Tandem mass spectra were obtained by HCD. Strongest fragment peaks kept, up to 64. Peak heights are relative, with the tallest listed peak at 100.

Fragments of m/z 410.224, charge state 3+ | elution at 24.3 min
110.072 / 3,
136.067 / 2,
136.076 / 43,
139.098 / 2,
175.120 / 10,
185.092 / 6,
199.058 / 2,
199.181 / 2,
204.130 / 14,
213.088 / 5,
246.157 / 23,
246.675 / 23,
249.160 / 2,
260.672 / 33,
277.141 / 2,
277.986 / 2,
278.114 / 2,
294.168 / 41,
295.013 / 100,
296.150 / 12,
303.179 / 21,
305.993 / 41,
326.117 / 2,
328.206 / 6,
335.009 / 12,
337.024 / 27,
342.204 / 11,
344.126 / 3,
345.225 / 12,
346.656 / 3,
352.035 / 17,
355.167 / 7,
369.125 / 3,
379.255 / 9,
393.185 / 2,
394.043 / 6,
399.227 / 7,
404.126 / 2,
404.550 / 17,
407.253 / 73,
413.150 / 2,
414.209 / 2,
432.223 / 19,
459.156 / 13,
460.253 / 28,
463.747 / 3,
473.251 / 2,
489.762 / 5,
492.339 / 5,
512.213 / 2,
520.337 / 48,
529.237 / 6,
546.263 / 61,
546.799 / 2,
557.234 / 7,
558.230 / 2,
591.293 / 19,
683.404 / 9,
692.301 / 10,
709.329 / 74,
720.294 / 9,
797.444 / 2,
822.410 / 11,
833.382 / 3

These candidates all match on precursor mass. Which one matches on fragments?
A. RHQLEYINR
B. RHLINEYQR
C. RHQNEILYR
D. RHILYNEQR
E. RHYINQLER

D = RHILYNEQR. The number of matched b and y ions is 3 for A, 11 for B, 2 for C, 17 for D and 2 for E.

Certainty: confident, 99%
Peak annotations: 110.07 immonium H | 136.08 immonium Y | 175.12 y1 | 204.13 b3(2+) | 260.67 b4(2+) | 277.14 b2-NH3 | 278.11 YN internal | 294.17 b2 | 303.18 y2 | 342.20 b5(2+) | 346.66 y5-NH3(2+) | 355.17 y5(2+) | 379.26 a3 | 399.23 b6(2+) | 404.55 prec-NH3(3+) | 407.25 b3 | 414.21 y3-H2O | 432.22 y3 | 463.75 b7(2+) | 492.34 a4 | 520.34 b4 | 529.24 y4-NH3 | 546.26 y4 | 683.40 b5 | 692.30 y5-NH3 | 709.33 y5 | 797.44 b6 | 822.41 y6